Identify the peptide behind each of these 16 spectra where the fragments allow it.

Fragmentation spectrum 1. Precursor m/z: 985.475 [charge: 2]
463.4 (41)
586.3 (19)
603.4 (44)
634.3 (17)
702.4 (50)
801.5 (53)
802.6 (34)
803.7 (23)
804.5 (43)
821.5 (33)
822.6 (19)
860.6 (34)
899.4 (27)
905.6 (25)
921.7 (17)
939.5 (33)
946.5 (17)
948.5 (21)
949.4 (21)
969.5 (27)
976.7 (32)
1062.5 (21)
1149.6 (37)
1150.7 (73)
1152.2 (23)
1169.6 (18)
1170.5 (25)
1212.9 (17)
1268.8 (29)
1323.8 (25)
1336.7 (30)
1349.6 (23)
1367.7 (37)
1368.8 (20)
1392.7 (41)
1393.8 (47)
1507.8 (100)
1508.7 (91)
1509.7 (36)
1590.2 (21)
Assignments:
* 603.4 = y5
* 702.4 = y6
* 801.5 = y7
* 948.5 = y8
* 1062.5 = y9
* 1149.6 = y10
* 1392.7 = y12
* 1507.8 = y13
* 860.6 = y15^2
* 463.4 = b4
* 821.5 = b7
* 1169.6 = b10
* 1268.8 = b11
* 1367.7 = b12
* 586.3 = y5-17
* 1349.6 = b12-18
* 976.7 = precursor-18^2
* 802.6 = y7 13C
* 822.6 = b7 13C
* 1368.8 = b12 13C
* 1508.7 = y13 13C
Peptide matches:
1. YSLVN[Deamidated]GWSNFVVNNNNK (moderate, 75%)

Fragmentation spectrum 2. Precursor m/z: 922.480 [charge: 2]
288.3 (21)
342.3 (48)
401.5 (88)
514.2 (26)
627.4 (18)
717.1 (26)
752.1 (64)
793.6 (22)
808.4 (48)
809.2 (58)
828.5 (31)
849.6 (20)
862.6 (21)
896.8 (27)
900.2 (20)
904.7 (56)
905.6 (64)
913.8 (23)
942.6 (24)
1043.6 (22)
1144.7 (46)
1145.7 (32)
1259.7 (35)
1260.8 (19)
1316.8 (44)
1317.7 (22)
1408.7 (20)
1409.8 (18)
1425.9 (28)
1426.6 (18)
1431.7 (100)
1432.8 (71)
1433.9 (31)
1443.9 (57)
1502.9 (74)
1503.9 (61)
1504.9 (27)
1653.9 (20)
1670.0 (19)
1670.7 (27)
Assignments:
* 288.3 = y2
* 401.5 = y3
* 514.2 = y4
* 627.4 = y5
* 828.5 = y7
* 942.6 = y8
* 1043.6 = y9
* 1144.7 = y10
* 1259.7 = y11
* 1316.8 = y12
* 1431.7 = y13
* 1502.9 = y14
* 752.1 = y14^2
* 808.4 = y15^2
* 342.3 = b3
* 1443.9 = b14
* 1670.0 = b16
* 1425.9 = b14-18
* 913.8 = precursor-18^2
* 1145.7 = y10 13C
* 1260.8 = y11 13C
* 1317.7 = y12 13C
* 1432.8 = y13 13C
* 1503.9 = y14 13C
Peptide matches:
1. NNIAN[Deamidated]GDTTNNSLIIIR (strong, 95%)
Modified residues: deamidation on N5
Monoisotopic mass: 1842.9436 Da
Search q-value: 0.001

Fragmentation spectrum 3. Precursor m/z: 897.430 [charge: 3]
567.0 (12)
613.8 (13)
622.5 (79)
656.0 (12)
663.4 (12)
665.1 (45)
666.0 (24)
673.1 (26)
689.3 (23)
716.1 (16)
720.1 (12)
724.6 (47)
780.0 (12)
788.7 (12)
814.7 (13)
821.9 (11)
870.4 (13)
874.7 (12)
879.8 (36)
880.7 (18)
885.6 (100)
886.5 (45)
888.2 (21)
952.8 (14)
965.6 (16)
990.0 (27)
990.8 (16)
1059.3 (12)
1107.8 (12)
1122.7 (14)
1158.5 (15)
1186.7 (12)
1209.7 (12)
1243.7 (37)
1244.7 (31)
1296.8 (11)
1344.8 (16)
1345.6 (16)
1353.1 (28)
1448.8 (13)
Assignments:
* 689.3 = y6
* 1243.7 = y11
* 622.5 = y11^2
* 1344.8 = y12
* 673.1 = y12^2
* 780.0 = y14^2
* 567.0 = b10^2
* 724.6 = b13^2
* 888.2 = b16^2
* 1122.7 = b20^2
* 1158.5 = b21^2
* 665.1 = b12-18^2
* 1244.7 = y11 13C
* 1345.6 = y12 13C
Peptide matches:
1. HSTQPFSYLATLTPN[Deamidated]DNINQASNR (weak, 40%)
2. HSTQPFSYLATLTPNDN[Deamidated]INQASNR (weak, 40%)
The site of the modification is ambiguous.

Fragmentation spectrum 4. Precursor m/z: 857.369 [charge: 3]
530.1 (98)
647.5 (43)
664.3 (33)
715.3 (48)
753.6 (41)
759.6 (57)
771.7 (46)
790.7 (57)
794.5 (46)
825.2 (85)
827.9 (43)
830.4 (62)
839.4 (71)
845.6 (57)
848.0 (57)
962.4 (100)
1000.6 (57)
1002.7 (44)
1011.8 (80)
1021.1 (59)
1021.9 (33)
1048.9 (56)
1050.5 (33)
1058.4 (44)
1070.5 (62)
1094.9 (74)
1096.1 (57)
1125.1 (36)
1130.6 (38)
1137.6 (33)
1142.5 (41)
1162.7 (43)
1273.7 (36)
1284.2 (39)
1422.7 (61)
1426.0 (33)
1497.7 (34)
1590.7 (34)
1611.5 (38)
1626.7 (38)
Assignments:
* 530.1 = y4
* 715.3 = y6
* 830.4 = y7
* 1058.4 = y9
* 1070.5 = y19^2
* 1021.1 = b19^2
* 1125.1 = b21-18^2
Peptide matches:
1. VMAEIN[Deamidated]GGEFNDYADIDNAPEER (weak, 40%)
2. VMAEINGGEFN[Deamidated]DYADIDNAPEER (very weak, 10%)
The site of the modification is ambiguous.

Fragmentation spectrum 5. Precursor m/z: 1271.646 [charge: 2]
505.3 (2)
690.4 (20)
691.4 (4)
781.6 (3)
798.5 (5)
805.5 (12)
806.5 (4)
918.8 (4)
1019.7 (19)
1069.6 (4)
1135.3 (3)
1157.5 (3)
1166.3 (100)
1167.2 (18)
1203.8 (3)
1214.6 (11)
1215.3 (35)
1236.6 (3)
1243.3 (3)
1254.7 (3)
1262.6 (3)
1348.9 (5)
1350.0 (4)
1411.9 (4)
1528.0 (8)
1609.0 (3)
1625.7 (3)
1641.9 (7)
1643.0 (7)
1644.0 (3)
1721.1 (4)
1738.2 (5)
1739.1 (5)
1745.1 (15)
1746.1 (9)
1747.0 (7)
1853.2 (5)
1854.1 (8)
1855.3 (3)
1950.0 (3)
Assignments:
* 690.4 = y7
* 805.5 = y8
* 918.8 = y9
* 1745.1 = y17
* 1019.7 = y20^2
* 1166.3 = y23^2
* 1214.6 = y24^2
* 505.3 = b5
* 798.5 = b8
* 1738.2 = b17
* 1853.2 = b18
* 1203.8 = y12-18
* 1157.5 = y23-18^2
* 781.6 = b8-17
* 1721.1 = b17-17
* 691.4 = y7 13C
* 806.5 = y8 13C
* 1739.1 = b17 13C
* 1746.1 = y17 13C
Peptide matches:
1. NPPPVPPVPPVTEGFVIN[Deamidated]GENAGDK (strong, 85%)
Modified residues: deamidation on N18
Monoisotopic mass: 2541.2751 Da

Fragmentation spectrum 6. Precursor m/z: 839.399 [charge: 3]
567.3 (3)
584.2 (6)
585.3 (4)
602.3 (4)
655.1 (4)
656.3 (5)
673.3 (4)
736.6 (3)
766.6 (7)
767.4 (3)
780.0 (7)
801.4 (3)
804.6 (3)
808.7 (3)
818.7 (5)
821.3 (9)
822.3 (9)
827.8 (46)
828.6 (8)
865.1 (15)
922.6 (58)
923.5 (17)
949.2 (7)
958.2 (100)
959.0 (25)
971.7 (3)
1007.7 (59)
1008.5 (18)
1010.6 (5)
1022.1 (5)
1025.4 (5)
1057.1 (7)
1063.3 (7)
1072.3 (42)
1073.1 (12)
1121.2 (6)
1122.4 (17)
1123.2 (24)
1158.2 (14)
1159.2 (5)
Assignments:
* 780.0 = y14^2
* 865.1 = y16^2
* 922.6 = y17^2
* 958.2 = y18^2
* 1007.7 = y19^2
* 1072.3 = y20^2
* 1122.4 = y21^2
* 1158.2 = y22^2
* 602.3 = b6
* 673.3 = b7
* 584.2 = b6-18
* 656.3 = b7-17
Peptide matches:
1. SNATEVAN[Deamidated]GITYDIYSHVSSSTAK (weak, 50%)

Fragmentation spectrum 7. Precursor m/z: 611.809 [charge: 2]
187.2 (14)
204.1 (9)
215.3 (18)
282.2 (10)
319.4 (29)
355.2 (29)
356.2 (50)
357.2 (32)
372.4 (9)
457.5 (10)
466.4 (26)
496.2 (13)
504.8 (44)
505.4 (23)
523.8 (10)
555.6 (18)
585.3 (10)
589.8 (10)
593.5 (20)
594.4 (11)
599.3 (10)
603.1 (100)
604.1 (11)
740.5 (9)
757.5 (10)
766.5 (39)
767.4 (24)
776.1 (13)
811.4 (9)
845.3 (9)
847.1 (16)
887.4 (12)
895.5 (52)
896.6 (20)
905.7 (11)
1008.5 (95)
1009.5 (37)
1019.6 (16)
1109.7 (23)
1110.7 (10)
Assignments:
* 204.1 = y2
* 319.4 = y3
* 466.4 = y4
* 766.5 = y6
* 895.5 = y7
* 1008.5 = y8
* 504.8 = y8^2
* 1109.7 = y9
* 555.6 = y9^2
* 215.3 = b2
* 457.5 = b4
* 757.5 = b6
* 1019.6 = b8
* 740.5 = b6-17
* 187.2 = a2 or y2-17
* 603.1 = precursor-18^2
* 767.4 = y6 13C
* 896.6 = y7 13C
* 1009.5 = y8 13C
* 1110.7 = y9 13C
Peptide matches:
1. ITIENWFN[Deamidated]GK (very strong, 98%)
Modified residues: deamidation on N8
Monoisotopic mass: 1221.6030 Da
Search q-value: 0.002

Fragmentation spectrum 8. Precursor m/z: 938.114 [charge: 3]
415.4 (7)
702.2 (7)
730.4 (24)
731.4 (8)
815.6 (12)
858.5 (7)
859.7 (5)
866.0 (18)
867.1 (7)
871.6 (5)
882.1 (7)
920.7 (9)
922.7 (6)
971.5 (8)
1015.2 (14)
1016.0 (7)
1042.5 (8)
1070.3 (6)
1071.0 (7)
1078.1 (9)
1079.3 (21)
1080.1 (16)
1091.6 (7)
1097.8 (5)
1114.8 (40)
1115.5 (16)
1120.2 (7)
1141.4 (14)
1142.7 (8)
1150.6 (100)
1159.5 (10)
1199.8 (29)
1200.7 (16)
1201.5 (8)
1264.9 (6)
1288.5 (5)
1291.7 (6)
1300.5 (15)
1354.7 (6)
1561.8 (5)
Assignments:
* 730.4 = y13^2
* 815.6 = y15^2
* 866.0 = y16^2
* 922.7 = y17^2
* 1015.2 = y19^2
* 1079.3 = y20^2
* 1114.8 = y21^2
* 1199.8 = y23^2
* 415.4 = b4
* 1141.4 = y22-18^2 or y22-17^2
Peptide matches:
1. VDAEVAAQNAITGIGKNDYDN[Deamidated]GTAEFK (weak, 45%)
2. VDAEVAAQNAITGIGKN[Deamidated]DYDNGTAEFK (very weak, 30%)
The site of the modification is ambiguous.

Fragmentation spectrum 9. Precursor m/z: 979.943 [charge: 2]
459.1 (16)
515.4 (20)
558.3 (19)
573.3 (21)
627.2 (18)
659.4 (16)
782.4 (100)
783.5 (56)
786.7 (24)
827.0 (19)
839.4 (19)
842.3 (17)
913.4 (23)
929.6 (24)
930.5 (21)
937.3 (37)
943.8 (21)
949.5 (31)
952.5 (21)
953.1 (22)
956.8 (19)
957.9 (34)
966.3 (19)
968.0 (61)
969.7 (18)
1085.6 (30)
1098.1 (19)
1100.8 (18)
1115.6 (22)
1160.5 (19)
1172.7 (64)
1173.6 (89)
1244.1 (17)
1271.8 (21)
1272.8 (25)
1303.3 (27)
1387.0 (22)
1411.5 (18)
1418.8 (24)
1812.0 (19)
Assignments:
* 782.4 = y6
* 929.6 = y7
* 1085.6 = y9
* 1172.7 = y10
* 1271.8 = y11
* 558.3 = b5-17
* 1160.5 = b11-17
* 783.5 = y6 13C
Peptide matches:
1. NDN[Deamidated]DDIVSVGFPYFNNK (weak, 45%)
2. N[Deamidated]DNDDIVSVGFPYFNNK (very weak, 10%)
The site of the modification is ambiguous.

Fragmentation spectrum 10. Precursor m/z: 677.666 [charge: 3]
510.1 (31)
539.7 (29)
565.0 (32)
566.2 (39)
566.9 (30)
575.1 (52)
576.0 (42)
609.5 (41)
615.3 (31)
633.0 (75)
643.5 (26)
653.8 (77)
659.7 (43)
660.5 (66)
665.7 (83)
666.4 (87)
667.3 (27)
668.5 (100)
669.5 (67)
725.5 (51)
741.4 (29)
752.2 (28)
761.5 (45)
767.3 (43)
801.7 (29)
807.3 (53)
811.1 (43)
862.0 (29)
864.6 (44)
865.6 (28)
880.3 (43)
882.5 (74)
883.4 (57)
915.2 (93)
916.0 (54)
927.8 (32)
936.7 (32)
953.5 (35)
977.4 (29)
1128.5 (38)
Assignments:
* 510.1 = y4
* 609.5 = y5
* 666.4 = y6
* 767.3 = y7
* 882.5 = y8
* 953.5 = y9
* 977.4 = b9
* 539.7 = b10^2
* 633.0 = b12^2
* 761.5 = b15^2
* 811.1 = b16^2
* 667.3 = y6 13C
Peptide matches:
1. GTN[Deamidated]ADKFEITADTGVVTYK (moderate, 75%)

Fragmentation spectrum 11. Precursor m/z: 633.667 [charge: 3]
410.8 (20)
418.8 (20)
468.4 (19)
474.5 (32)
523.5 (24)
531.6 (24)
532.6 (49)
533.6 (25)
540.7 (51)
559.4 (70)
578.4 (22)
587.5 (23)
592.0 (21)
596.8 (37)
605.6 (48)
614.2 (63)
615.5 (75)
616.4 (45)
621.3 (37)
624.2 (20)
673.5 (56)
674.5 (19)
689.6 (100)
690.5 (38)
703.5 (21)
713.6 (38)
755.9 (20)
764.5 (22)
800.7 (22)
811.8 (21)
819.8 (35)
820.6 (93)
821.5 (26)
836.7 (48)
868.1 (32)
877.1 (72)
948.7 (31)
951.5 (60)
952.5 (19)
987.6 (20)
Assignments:
* 474.5 = y4
* 689.6 = y6
* 836.7 = y7
* 540.7 = y9^2
* 614.2 = y10^2
* 673.5 = b6
* 410.8 = b7^2
* 948.7 = b8
* 532.6 = b9^2
* 713.6 = b12^2
* 877.1 = b15^2
* 531.6 = y9-18^2
* 523.5 = b9-18^2
* 811.8 = b14-18^2
* 820.6 = b7 or b14^2
* 674.5 = b6 13C
* 690.5 = y6 13C
Peptide matches:
1. KN[Deamidated]QSTLFQDFSQTILK (moderate, 70%)
2. KNQ[Deamidated]STLFQDFSQTILK (very weak, 20%)
3. KNQSTLFQ[Deamidated]DFSQTILK (very weak, 5%)
The site of the modification is ambiguous.

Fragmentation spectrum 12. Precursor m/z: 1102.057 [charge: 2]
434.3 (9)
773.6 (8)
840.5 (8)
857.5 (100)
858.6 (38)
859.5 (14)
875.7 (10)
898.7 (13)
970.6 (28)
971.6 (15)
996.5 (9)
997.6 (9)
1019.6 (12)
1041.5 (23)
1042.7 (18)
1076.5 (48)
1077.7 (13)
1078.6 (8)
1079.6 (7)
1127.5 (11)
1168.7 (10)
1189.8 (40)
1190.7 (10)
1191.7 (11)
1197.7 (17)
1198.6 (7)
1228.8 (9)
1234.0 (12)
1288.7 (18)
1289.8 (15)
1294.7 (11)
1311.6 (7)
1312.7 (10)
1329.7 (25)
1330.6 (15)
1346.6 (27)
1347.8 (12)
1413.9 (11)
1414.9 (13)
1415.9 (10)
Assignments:
* 434.3 = y4
* 857.5 = y8
* 970.6 = y9
* 1041.5 = y10
* 1197.7 = y12
* 1413.9 = y14
* 1346.6 = b14
* 840.5 = y8-17
* 773.6 = b8-17
* 1329.7 = b14-17
* 858.6 = y8 13C
* 971.6 = y9 13C
* 1042.7 = y10 13C
* 1198.6 = y12 13C
* 1330.6 = b14-17 13C
Peptide matches:
1. NFGNNSGVDTGVALPLNVAGMR (strong, 90%)
Modified residues: none
Monoisotopic mass: 2202.0852 Da
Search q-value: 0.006

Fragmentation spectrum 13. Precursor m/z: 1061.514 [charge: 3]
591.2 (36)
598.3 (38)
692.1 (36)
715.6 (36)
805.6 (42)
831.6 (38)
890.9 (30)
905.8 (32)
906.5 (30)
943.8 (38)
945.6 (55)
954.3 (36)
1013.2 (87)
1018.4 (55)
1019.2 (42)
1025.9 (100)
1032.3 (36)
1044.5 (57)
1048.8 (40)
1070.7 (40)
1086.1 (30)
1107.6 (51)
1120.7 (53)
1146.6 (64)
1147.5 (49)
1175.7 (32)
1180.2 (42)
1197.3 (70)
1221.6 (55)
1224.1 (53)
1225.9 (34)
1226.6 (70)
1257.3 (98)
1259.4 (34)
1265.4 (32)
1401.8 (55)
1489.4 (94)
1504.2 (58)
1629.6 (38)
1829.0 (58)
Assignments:
* 1018.4 = y10
* 1146.6 = y12
* 1259.4 = y13
* 1829.0 = y18
* 943.8 = y19^2
* 905.8 = b19^2
* 1504.2 = b32^2
* 1147.5 = y12 13C
Peptide matches:
1. SGYSVSSAGDVNGDGLDDLIIGAPGASLTESTR via the M+1 peak (moderate, 80%)

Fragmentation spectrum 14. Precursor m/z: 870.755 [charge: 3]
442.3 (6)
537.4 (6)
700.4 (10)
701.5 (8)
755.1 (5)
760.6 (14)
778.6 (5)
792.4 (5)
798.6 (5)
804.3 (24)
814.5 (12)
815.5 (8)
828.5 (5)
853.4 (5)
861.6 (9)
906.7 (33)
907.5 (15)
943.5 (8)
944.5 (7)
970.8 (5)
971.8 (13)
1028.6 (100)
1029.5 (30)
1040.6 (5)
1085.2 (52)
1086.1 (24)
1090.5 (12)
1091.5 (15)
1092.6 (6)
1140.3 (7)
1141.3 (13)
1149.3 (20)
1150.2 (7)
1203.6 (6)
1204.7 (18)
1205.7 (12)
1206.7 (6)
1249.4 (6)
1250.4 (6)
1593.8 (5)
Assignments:
* 828.5 = y7
* 943.5 = y8
* 906.7 = y16^2
* 970.8 = y17^2
* 1028.6 = y18^2
* 1085.2 = y19^2
* 1149.3 = y20^2
* 804.3 = y21^3
* 1249.4 = y22^2
* 442.3 = b4
* 537.4 = b5-18
Peptide matches:
1. ISIQIN[Deamidated]EGPYQHQASDTAYQFAK (very weak, 30%)
2. ISIQINEGPYQHQ[Deamidated]ASDTAYQFAK (very weak, 25%)
3. ISIQINEGPYQ[Deamidated]HQASDTAYQFAK (very weak, 25%)
4. ISIQINEGPYQHQASDTAYQ[Deamidated]FAK (very weak, 5%)
The site of the modification is ambiguous.

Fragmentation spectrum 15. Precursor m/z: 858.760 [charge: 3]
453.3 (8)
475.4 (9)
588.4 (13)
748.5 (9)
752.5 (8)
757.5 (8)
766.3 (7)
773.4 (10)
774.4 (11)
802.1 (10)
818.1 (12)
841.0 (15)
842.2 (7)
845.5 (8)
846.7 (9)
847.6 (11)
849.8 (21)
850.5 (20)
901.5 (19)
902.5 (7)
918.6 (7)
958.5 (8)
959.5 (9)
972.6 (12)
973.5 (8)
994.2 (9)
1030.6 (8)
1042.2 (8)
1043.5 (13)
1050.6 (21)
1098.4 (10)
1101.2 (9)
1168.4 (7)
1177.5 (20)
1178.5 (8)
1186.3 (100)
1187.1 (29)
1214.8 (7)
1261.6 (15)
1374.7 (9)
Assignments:
* 475.4 = y5
* 588.4 = y6
* 773.4 = y8
* 972.6 = y10
* 1043.5 = y11
* 766.3 = b15^2
* 802.1 = b16^2
* 958.5 = b19^2
* 994.2 = b20^2
* 1101.2 = b22^2
* 1186.3 = b24^2
* 1214.8 = b25^2
* 901.5 = y9 or b18^2
* 973.5 = y10 13C
Peptide matches:
1. TDASTNANN[Deamidated]KVDAEVAAQNAITGIGK (very weak, 30%)
2. TDASTNAN[Deamidated]NKVDAEVAAQNAITGIGK (very weak, 25%)
3. TDASTN[Deamidated]ANNKVDAEVAAQNAITGIGK (very weak, 25%)
The site of the modification is ambiguous.

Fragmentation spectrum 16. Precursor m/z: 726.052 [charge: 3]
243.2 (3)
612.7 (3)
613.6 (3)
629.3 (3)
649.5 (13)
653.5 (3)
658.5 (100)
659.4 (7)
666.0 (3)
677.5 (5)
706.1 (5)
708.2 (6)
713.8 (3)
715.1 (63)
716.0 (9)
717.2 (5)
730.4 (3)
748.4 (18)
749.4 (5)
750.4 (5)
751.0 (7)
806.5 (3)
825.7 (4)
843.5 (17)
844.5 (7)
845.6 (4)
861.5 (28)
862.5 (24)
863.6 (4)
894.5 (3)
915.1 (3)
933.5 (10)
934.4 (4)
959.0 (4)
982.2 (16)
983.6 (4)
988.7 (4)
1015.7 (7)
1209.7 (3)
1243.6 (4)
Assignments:
* 933.5 = y9
* 658.5 = y13^2
* 715.1 = y14^2
* 677.5 = b6
* 748.4 = b7
* 861.5 = b8
* 1243.6 = b12
* 894.5 = b18^2
* 959.0 = b19^2
* 1015.7 = b20^2
* 243.2 = y2-17
* 843.5 = b8-18
* 613.6 = b12-18^2
* 749.4 = b7 13C
* 934.4 = y9 13C
Peptide matches:
1. LTFTTLALPN[Deamidated]GLADSDGVEIK (moderate, 80%)

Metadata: The study's record names Bathymodiolus thermophilus and Bathymodiolus azoricus. Recorded for this sample: material: gill tissue. Digestion was done with trypsin. The fragment scans are low resolution (about ±0.5 m/z).